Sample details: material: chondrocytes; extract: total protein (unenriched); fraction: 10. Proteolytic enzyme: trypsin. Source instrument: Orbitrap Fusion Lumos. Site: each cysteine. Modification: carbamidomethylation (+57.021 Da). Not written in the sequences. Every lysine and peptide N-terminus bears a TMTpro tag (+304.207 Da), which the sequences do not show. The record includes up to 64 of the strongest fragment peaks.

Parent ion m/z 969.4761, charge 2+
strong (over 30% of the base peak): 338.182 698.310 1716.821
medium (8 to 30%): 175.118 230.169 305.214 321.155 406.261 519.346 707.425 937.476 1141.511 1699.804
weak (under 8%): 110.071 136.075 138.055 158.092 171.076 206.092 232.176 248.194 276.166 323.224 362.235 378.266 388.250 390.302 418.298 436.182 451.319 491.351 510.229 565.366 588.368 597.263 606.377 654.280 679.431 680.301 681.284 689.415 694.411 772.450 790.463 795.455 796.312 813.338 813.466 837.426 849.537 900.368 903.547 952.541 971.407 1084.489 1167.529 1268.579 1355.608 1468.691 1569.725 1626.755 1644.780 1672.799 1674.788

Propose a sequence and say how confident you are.
TLSTM[+15.9949]IASDTSGDYR
Chance of being right: 99%
Alternative assignments: none

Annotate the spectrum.
338.18 -> y2 | 698.31 -> y6 | 175.12 -> y1 | 406.26 -> b1 | 937.48 -> precursor-CH4SO(2+) | 321.16 -> y2-NH3 | 305.21 -> intact tag | 519.35 -> b2 | 707.43 -> b4 | 136.08 -> Y immonium | 1355.61 -> y13-CH4SO | 606.38 -> b3 | 1468.69 -> y14-CH4SO | 790.46 -> b5-CH4SO | 1084.49 -> y10 | 378.27 -> a1 | 158.09 -> y1-NH3 | 597.26 -> y5 | 971.41 -> y9 | 813.34 -> y7 | 689.42 -> b4-H2O | 1167.53 -> y11-CH4SO | 491.35 -> a2 | 900.37 -> y8 | 510.23 -> y4 | 588.37 -> b3-H2O | 903.55 -> b6-CH4SO | 680.30 -> y6-H2O | 1268.58 -> y12-CH4SO | 436.18 -> y3-NH3 | 796.31 -> y7-NH3 | 681.28 -> y6-NH3 | 679.43 -> a4